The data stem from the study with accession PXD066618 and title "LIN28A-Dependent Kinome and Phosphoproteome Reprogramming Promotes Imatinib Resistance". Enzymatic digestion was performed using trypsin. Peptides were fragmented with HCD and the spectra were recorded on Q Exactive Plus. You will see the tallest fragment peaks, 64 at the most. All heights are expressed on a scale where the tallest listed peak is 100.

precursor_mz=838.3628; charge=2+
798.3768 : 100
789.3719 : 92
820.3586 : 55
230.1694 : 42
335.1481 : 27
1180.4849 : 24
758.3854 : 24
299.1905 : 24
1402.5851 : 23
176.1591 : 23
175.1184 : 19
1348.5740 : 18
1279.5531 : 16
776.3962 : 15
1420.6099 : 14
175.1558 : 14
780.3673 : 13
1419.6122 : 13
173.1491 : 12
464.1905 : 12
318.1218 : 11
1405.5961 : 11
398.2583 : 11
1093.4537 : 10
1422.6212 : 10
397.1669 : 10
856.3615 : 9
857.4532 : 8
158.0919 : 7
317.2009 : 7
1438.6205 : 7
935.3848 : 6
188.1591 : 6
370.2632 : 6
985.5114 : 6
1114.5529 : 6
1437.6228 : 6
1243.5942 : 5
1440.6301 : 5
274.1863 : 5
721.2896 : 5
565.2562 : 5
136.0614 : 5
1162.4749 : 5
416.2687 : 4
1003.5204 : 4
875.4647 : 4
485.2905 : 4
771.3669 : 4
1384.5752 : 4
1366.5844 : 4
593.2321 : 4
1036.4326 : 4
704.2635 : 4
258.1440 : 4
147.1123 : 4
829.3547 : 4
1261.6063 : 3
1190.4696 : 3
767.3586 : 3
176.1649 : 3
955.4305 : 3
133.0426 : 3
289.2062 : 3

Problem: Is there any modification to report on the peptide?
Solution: Yes, it carries a TMT 6/10/11-plex tag on the N-terminus, phosphorylation on S1 and carbamidomethylation on C11.

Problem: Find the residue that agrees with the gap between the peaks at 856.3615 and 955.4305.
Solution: For a gap of 99.0690, the match is valine (V), with residue mass 99.0684.

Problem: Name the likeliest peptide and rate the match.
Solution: [TMT6plex]-S[Phospho]VSGTDVQEEC[Carbamidomethyl]R, 99%

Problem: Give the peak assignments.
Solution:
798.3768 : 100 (?)
789.3719 : 92 (prec-H3PO4++)
820.3586 : 55 (y6)
230.1694 : 42 (intact tag)
335.1481 : 27 (y2)
1180.4849 : 24 (y10)
758.3854 : 24 (b6-H3PO4)
299.1905 : 24 (?)
1402.5851 : 23 (?)
176.1591 : 23 (?)
175.1184 : 19 (y1)
1348.5740 : 18 (?)
1279.5531 : 16 (y11)
776.3962 : 15 (?)
1420.6099 : 14 (?)
175.1558 : 14 (?)
780.3673 : 13 (?)
1419.6122 : 13 (?)
173.1491 : 12 (?)
464.1905 : 12 (y3)
318.1218 : 11 (y2-NH3)
1405.5961 : 11 (?)
398.2583 : 11 (b2-H3PO4)
1093.4537 : 10 (y9)
1422.6212 : 10 (?)
397.1669 : 10 (b1)
856.3615 : 9 (b6)
857.4532 : 8 (b7-H3PO4)
158.0919 : 7 (y1-NH3)
317.2009 : 7 (?)
1438.6205 : 7 (?)
935.3848 : 6 (y7)
188.1591 : 6 (?)
370.2632 : 6 (?)
985.5114 : 6 (b8-H3PO4)
1114.5529 : 6 (b9-H3PO4)
1437.6228 : 6 (?)
1243.5942 : 5 (b10-H3PO4)
1440.6301 : 5 (?)
274.1863 : 5 (?)
721.2896 : 5 (y5)
565.2562 : 5 (b3-H2O)
136.0614 : 5 (?)
1162.4749 : 5 (y10-H2O)
416.2687 : 4 (?)
1003.5204 : 4 (?)
875.4647 : 4 (?)
485.2905 : 4 (b3-H3PO4)
771.3669 : 4 (?)
1384.5752 : 4 (?)
1366.5844 : 4 (?)
593.2321 : 4 (y4)
1036.4326 : 4 (y8)
704.2635 : 4 (y5-NH3)
258.1440 : 4 (?)
147.1123 : 4 (?)
829.3547 : 4 (prec-H2O++)
1261.6063 : 3 (?)
1190.4696 : 3 (?)
767.3586 : 3 (?)
176.1649 : 3 (?)
955.4305 : 3 (b7)
133.0426 : 3 (immonium C(cam))
289.2062 : 3 (?)